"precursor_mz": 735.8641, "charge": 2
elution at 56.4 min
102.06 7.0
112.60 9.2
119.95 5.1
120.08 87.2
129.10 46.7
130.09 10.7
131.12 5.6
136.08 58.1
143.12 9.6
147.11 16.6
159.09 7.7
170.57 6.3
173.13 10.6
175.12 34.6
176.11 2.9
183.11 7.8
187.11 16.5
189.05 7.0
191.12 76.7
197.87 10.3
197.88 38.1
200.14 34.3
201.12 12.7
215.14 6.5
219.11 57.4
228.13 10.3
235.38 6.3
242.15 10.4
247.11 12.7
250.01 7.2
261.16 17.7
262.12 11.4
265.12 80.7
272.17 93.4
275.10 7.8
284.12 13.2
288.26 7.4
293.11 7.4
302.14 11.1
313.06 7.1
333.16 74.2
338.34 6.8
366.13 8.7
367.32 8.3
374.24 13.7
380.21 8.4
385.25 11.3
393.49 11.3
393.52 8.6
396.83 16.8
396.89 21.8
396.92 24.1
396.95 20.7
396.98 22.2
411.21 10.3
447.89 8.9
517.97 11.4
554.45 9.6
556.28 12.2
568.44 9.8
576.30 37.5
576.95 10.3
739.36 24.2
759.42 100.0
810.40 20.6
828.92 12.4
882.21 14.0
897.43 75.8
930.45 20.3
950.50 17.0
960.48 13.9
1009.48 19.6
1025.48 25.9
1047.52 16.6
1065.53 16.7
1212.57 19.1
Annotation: 147.11: y1 +K; 261.16: y2 +N; 374.24: y3 +L; 576.30: y5 +SD; 739.36: y6 +Y; 810.40: y7 +A; 897.43: y8 +S; 1025.48: y9 +Q; 219.11: b2 +AF; 333.16: b3 +N; 129.10: y1-H2O; 130.09: y1-NH3; 191.12: a2; 366.13: internal YSD; 120.08: imm. F; 136.08: imm. Y
Match: AFNLQSAYSDLNK [almost certain]
Chemical formula: C65H99N17O22
Precursor error: -1.0 ppm
Matched intensity: 39%
Bond coverage: 10 of 12
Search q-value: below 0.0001
Precursor neutral mass: 1469.714 Da

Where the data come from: Species of origin: Schistosoma mansoni. Conditions of this sample: material: esophageal fragment of adult worm; time: adult, 45 days after mouse infection. Enzyme: trypsin. Which instrument? Q Exactive HF.